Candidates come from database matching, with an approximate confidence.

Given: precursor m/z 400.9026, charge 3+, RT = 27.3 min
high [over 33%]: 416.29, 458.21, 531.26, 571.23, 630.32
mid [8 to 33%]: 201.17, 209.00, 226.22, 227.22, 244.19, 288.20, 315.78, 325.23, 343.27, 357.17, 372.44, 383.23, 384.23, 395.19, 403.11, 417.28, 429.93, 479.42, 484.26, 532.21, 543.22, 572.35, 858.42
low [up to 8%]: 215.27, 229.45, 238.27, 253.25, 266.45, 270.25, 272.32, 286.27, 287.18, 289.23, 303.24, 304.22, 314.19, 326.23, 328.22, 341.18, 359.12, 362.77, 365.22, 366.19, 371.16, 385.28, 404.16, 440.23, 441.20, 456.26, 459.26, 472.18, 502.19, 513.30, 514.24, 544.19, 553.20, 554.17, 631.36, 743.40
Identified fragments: y2 +RK 303.24; y3 +L 416.29; y3++ 209.00; y4 +D 531.26; y5 +V 630.32; y5++ 315.78; y6 +I 743.40; y6++ 372.44; y7 +D 858.42; y7++ 429.93; y8++ +V 479.42; b2 +DK 244.19; b3 +V 343.27; b4 +D 458.21; b5 +I 571.23; y4-H2O 513.30; b2-H2O 226.22; b3-H2O 325.23; b4-H2O 440.23; b7-H2O++ 384.23; prec-H2O+++ 395.19; y3 isotope 417.28; b4 isotope 459.26; y4 isotope 532.21; b5 isotope 572.35; y5 isotope 631.36
Proposed sequence: DKVDIVDLRK
Assignment confidence: 0.99
Other candidates: -
Calculated monoisotopic mass: 1199.6874 Da
Error: -1.2 ppm
Intensity explained: 66%
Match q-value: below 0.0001
Observed mass: 1199.686 Da
Residues the ladder does not order: D1-K2, R9-K10

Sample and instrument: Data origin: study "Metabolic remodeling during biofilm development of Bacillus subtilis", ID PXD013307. Taxon: Bacillus subtilis subsp. subtilis NCIB 3610 = ATCC 6051 = DSM 10. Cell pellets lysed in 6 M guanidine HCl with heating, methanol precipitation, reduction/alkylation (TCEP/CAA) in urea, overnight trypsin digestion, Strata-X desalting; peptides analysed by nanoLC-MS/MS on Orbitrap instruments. Sample conditions: strain: NCIB 3610; material: pellicle biofilm cells; time: 28 h. Enzyme: trypsin. Precursors were fragmented using HCD. Fragments were measured at unit resolution, so match them within 0.5 m/z.